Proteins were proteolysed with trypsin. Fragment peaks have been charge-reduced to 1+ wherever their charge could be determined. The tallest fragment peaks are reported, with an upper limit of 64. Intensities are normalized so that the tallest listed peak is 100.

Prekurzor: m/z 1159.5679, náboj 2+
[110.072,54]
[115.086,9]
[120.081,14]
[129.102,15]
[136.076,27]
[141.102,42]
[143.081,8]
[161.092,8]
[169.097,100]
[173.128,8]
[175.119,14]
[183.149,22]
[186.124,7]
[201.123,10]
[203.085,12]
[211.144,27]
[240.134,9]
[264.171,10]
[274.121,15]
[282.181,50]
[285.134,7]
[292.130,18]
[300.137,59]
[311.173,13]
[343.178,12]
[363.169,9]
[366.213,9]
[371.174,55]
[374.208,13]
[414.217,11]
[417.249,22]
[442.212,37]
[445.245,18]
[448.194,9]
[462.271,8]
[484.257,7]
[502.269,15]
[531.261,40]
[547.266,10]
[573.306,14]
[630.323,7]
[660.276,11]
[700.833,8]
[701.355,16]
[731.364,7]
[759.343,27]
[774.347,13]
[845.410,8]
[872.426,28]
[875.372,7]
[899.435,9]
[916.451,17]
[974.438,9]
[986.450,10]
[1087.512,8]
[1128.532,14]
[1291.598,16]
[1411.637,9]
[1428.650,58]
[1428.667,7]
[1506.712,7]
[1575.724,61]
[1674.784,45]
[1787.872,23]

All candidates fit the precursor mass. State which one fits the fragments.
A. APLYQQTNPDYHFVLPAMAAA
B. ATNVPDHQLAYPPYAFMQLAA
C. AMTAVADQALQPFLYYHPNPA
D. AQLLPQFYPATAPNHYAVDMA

Answer: A
Matching b and y ions: 15 for A, 1 for B, 1 for C and 0 for D.

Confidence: confident, 98%
Fragment assignments: Imm-H at 110.072, Imm-F at 120.081, Imm-Y at 136.076, a2 at 141.102, y2-H2O at 143.081, y2 at 161.092, b2 at 169.097, int PL-CO at 183.149, int AM at 203.085, int PL at 211.144, b3-H2O at 264.171, int AMA at 274.121, b3 at 282.181, int HF at 285.134, int YQ at 292.130, int PAM at 300.137, y4 at 363.169, int PAMA at 371.174, int PLY at 374.208, a4 at 417.249, int PAMAA at 442.212, b4 at 445.245, int YHF at 448.194, int PLYQ at 502.269, y6 at 531.261, int YHFV at 547.266, b5 at 573.306, int PLYQQ at 630.323, int PDYHF at 660.276, b6 at 701.355, int PDYHFV at 759.343, b8 at 916.451, b10 at 1128.532, b11 at 1291.598, b12-NH3 at 1411.637, b12 at 1428.650, b13 at 1575.724, b14 at 1674.784, b15 at 1787.872